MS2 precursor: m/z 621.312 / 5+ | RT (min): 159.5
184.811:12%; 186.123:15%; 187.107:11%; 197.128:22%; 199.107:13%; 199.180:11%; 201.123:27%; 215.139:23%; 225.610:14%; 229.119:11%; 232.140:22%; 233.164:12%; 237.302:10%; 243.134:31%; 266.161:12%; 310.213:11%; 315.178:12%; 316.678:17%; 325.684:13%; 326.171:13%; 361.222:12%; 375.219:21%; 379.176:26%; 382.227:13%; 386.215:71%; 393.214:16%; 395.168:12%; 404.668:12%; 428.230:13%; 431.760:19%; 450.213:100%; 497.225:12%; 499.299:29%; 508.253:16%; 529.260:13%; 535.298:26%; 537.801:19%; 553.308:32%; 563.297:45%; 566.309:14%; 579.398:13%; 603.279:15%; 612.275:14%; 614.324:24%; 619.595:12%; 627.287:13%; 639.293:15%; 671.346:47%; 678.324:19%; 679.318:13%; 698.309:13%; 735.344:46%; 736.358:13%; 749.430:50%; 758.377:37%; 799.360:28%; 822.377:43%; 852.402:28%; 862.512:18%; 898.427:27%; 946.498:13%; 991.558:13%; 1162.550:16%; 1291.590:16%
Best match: KHSTVPVIETGAGIVHTYFDQSGDLAM[+15.9949]GR [0.90]
PTMs: oxidation on M27
Calculated mass: 3101.5240 Da
Share of listed intensity explained: 66%
Backbone bonds with an ion: 13 of 28
Protein: Gamma-glutamyl phosphate reductase (proA, Q8KCE9)
Residues: 212-240
Species: Chlorobaculum tepidum
Measured neutral mass: 3101.524 Da
Order taken from the database: K1-H2, S3-V5, T10-Q21, G28-R29
Interpreted peaks:
| m/z | ion |
|---|---|
| 232.140 | y2 |
| 379.176 | y3 |
| 450.213 | y4 |
| 225.610 | y4(2+) |
| 563.297 | y5 |
| 678.324 | y6 |
| 735.344 | y7 |
| 822.377 | y8 |
| 266.161 | b2 |
| 553.308 | b5 |
| 325.684 | b6(2+) |
| 749.430 | b7 |
| 375.219 | b7(2+) |
| 862.512 | b8 |
| 431.760 | b8(2+) |
| 991.558 | b9 |
| 315.178 | y3-CH4SO |
| 386.215 | y4-CH4SO |
| 499.299 | y5-CH4SO |
| 614.324 | y6-CH4SO |
| 671.346 | y7-CH4SO |
| 758.377 | y8-CH4SO |
| 535.298 | b5-H2O |
| 316.678 | b6-H2O(2+) |
| 537.801 | b10-H2O(2+) |
| 566.309 | b11-H2O(2+) |
| 197.128 | int VP |
| 201.123 | int TV |
| 215.139 | int IE-CO |
| 229.119 | int DL |
| 243.134 | int IE |
| 310.213 | int PVI |

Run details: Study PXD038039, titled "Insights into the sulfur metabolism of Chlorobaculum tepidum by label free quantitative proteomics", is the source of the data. The sample derives from Chlorobaculum tepidum TLS. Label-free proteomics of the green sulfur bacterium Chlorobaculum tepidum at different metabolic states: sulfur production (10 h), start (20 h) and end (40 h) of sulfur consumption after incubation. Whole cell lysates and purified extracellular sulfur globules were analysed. Sample details: material: whole cell lysate; time: 20 hours post incubation. Enzyme used for proteolysis: trypsin. The fragmentation method was HCD.